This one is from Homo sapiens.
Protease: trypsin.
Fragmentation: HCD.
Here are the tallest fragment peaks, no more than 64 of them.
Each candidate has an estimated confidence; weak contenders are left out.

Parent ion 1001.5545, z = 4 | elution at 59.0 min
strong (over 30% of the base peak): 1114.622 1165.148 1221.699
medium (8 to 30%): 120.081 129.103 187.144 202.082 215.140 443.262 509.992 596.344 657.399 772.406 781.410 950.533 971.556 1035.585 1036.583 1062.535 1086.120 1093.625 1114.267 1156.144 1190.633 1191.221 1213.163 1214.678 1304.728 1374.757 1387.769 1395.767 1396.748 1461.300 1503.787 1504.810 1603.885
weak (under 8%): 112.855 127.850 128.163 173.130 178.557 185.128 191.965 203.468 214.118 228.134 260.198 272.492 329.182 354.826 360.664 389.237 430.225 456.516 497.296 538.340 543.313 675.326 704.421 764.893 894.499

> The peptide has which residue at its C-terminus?
Lysine, K.

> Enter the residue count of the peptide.
Its length is 37 residues.

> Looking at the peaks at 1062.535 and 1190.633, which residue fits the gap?
The peaks are 128.098 apart, matching lysine (K) with residue mass 128.095.

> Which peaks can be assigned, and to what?
| m/z | ion |
|---|---|
| 260.198 | y2 |
| 389.237 | y3 |
| 704.421 | y6 |
| 1062.535 | y9 |
| 1190.633 | y10 |
| 1374.757 | y12 |
| 1503.787 | y13 |
| 950.533 | y17^2+ |
| 1035.585 | y19^2+ |
| 1086.120 | y20^2+ |
| 1114.622 | y21^2+ |
| 1165.148 | y22^2+ |
| 1221.699 | y23^2+ |
| 1395.767 | y26^2+ |
| 214.118 | b2 |
| 443.262 | b4 |
| 657.399 | b6 |
| 971.556 | b9 |
| 781.410 | b14^2+ |
| 129.103 | y1-18 |
| 1156.144 | y22-18^2+ |
| 1213.163 | y23-17^2+ |
| 538.340 | b5-18 |
| 1396.748 | b13-18 |
| 772.406 | b14-18^2+ |
| 185.128 | int(LA) |
| 187.144 | int(TL-28) |
| 202.082 | int(SN) |
| 215.140 | int(TL) |
| 228.134 | int(LN) |
| 329.182 | int(GTGI) |
| 120.081 | immonium F |

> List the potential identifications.
VNKTLTSLNIESNFITGTGILALVEALKENDTLTEIK
How sure: near certain